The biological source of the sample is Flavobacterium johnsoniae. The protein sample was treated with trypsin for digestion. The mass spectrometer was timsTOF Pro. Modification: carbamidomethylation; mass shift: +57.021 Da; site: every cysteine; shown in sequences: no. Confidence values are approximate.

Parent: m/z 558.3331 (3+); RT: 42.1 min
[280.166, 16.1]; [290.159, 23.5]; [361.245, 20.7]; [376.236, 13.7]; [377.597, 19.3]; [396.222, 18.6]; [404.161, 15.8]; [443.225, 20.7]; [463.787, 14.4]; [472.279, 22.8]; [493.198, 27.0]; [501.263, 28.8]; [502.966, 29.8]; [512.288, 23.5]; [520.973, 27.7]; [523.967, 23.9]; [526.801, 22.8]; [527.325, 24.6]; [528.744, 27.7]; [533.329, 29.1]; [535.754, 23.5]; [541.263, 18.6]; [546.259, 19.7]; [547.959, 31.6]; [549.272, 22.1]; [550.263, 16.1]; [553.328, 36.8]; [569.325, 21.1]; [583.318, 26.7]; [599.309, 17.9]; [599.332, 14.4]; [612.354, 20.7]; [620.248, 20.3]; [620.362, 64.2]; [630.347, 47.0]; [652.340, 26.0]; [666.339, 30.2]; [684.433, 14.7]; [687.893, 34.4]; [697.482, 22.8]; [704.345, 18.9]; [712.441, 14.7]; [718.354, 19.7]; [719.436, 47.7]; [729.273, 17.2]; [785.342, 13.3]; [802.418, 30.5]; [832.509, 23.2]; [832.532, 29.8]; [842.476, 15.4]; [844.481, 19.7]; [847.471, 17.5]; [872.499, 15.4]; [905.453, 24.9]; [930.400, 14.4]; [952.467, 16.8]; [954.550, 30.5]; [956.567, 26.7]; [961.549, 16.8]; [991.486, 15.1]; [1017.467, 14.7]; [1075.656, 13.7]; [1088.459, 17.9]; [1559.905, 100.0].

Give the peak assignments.
361.245 (y3); 533.329 (y5); 620.362 (y6); 719.436 (y7); 832.509 (y8); 961.549 (y9); 687.893 (y13++); 1559.905 (y15); 712.441 (b7); 954.550 (b9); 527.325 (b10++); 472.279 (y9-H2O++); 396.222 (b4-H2O); 612.354 (b12-H2O++)

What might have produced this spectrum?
{"IGKDGKIEIVSTATIK": 0.99}

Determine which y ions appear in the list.
y3, y5, y6, y7, y8, y9, y13 and y15.

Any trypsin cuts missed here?
2; cleavage was missed after K3 and K6.

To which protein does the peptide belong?
GldJ (gldJ, Q8KRM8), residues 391 to 406.